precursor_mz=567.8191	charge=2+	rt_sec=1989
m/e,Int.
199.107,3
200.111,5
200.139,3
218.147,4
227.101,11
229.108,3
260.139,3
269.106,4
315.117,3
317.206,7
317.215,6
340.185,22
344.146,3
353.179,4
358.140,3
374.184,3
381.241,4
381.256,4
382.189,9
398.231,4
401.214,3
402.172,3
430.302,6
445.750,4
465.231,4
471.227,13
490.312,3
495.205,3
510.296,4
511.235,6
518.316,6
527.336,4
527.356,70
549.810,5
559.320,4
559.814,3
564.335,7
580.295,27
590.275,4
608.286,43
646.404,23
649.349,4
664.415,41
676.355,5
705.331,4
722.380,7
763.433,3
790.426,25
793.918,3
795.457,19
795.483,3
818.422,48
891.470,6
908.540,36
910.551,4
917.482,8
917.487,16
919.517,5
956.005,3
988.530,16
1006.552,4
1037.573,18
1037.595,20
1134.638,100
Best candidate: PEIMHPLVAK (confidence 99%)
Modified residues: none
Chemical formula: C52H87N13O13S
Share of listed intensity explained: 72%
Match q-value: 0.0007
Protein: Pyruvate, phosphate dikinase (CCNA_01538, A0A0H3C7L8)
Location: 721-730
Organism: Caulobacter vibrioides
Precursor neutral mass: 1133.624 Da
Peak identities:
ion	m/z
y2+	218.15
y3+	317.22
y4+	430.30
y5+	527.36
y6+	664.42
y7+	795.46
y7++	398.23
y8+	908.54
y9+	1037.57
b2+	227.10
b3+	340.19
b4+	471.23
b5+	608.29
b6+	705.33
b6++	353.18
b7+	818.42
b8+	917.49
b9+	988.53
y2-H2O+	200.14
y9-H2O++	510.30
b5-H2O+	590.28
a2+	199.11
a7+	790.43
parent+	1134.64
internal-MH	269.11
internal-IMH	382.19
internal-EIMH	511.24

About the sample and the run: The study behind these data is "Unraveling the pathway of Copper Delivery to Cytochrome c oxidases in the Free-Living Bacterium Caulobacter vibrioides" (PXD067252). The biological material was derived from Caulobacter vibrioides NA1000. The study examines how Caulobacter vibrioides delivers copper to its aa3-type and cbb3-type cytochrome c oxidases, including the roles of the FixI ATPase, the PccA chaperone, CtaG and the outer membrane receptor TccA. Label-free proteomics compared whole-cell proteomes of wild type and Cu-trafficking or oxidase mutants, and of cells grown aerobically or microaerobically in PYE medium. Recorded for this sample: strain: NA1000; material: whole cells. Proteins were cut into peptides with trypsin. The mass spectrometer was timsTOF Pro.